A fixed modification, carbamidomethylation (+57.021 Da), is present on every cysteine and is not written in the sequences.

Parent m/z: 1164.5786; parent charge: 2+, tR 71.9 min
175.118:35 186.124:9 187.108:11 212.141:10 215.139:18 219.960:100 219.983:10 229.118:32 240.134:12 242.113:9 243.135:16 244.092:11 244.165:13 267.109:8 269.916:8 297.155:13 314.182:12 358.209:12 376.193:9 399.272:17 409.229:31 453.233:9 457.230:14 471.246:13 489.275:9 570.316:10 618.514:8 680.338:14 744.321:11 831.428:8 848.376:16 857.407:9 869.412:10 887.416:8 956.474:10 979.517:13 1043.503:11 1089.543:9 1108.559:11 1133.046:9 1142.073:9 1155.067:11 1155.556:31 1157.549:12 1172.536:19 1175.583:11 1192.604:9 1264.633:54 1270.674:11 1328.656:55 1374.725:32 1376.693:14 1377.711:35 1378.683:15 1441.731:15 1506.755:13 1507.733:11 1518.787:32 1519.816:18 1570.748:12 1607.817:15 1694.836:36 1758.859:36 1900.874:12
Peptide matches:
#1 EIIDVSTELGVESVIM[Oxidation]GMPHR 55%
#2 EIIDVSTELGVESVIMGM[Oxidation]PHR 45%
Localization is not certain.
Organism: Drosophila melanogaster; Measured neutral mass: 2327.143 Da
Fragment annotation, taking the likeliest candidate:
175.118 35 y1
186.124 9 ?
187.108 11 ?
212.141 10 ?
215.139 18 a2
219.960 100 ?
219.983 10 ?
229.118 32 ?
240.134 12 ?
242.113 9 ?
243.135 16 b2
244.092 11 ?
244.165 13 ?
267.109 8 ?
269.916 8 ?
297.155 13 ?
314.182 12 ?
358.209 12 ?
376.193 9 ?
399.272 17 ?
409.229 31 y3
453.233 9 b4-H2O
457.230 14 ?
471.246 13 b4
489.275 9 ?
570.316 10 b5
618.514 8 ?
680.338 14 ?
744.321 11 y6
831.428 8 ?
848.376 16 ?
857.407 9 y7
869.412 10 b8-H2O
887.416 8 ?
956.474 10 y8
979.517 13 y9-CH4SO
1043.503 11 y9
1089.543 9 ?
1108.559 11 y10-CH4SO
1133.046 9 ?
1142.073 9 ?
1155.067 11 ?
1155.556 31 precursor-H2O(2+)
1157.549 12 ?
1172.536 19 y10
1175.583 11 ?
1192.604 9 ?
1264.633 54 ?
1270.674 11 ?
1328.656 55 y12
1374.725 32 ?
1376.693 14 ?
1377.711 35 ?
1378.683 15 ?
1441.731 15 y13
1506.755 13 ?
1507.733 11 ?
1518.787 32 ?
1519.816 18 ?
1570.748 12 y14
1607.817 15 y15-CH4SO
1694.836 36 ?
1758.859 36 y16
1900.874 12 ?

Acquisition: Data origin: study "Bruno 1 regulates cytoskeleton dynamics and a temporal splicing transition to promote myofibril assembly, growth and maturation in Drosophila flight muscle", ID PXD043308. Sampled organism(s): Drosophila melanogaster. Sample conditions: material: flight muscle. The digest was prepared with trypsin. The mass spectrometer used was Q Exactive HF, with HCD as the fragmentation method.